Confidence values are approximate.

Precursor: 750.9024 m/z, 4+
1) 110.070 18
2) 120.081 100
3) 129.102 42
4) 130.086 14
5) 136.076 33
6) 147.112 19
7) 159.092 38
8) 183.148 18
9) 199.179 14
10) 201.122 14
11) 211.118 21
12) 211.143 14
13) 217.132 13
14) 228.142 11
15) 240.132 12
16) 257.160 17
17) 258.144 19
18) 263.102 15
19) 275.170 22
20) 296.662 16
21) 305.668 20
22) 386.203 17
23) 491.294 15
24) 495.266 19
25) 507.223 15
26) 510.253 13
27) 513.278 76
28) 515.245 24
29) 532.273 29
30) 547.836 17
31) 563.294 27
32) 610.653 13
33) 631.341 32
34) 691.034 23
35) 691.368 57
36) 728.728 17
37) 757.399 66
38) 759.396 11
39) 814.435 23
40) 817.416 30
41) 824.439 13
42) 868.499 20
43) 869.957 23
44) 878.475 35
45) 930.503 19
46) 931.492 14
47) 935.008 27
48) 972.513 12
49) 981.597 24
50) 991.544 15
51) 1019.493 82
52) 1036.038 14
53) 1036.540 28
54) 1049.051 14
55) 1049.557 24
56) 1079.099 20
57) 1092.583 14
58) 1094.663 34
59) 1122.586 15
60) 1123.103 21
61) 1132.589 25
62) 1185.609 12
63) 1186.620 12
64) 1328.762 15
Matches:
* ARPSTPFFDLLQHRYLQLWVQEQK (confidence 99%)
Theoretical neutral mass: 2999.5770 Da
Cleavages seen: 16 of 23
Measured neutral mass: 2999.580 Da
Peak identities: 147.112 -> y1, 275.170 -> y2, 532.273 -> y4, 631.341 -> y5, 817.416 -> y6, 930.503 -> y7, 814.435 -> y12 2+, 878.475 -> y13 2+, 935.008 -> y14 2+, 991.544 -> y15 2+, 1049.051 -> y16 2+, 1122.586 -> y17 2+, 228.142 -> b2, 513.278 -> b5, 305.668 -> b6 2+, 757.399 -> b7, 1019.493 -> b9, 510.253 -> b9 2+, 1132.589 -> b10, 610.653 -> b15 3+, 1036.038 -> b17 2+, 691.034 -> b17 3+, 1092.583 -> b18 2+, 728.728 -> b18 3+, 1185.609 -> b19 2+, 129.102 -> y1-H2O, 130.086 -> y1-NH3, 257.160 -> y2-H2O, 258.144 -> y2-NH3, 386.203 -> y3-H2O, 515.245 -> y4-NH3, 869.957 -> y13-NH3 2+, 211.118 -> b2-NH3, 495.266 -> b5-H2O, 296.662 -> b6-H2O 2+, 263.102 -> internal FD, 507.223 -> internal PFFD, 110.070 -> imm H, 120.081 -> imm F, 136.076 -> imm Y, 159.092 -> imm W, 1036.540 -> b17 2+ isotope, 1049.557 -> y16 2+ isotope

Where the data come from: Recorded for this sample: run type: standard. Peptides were fragmented with HCD. The peptides are synthetic standards.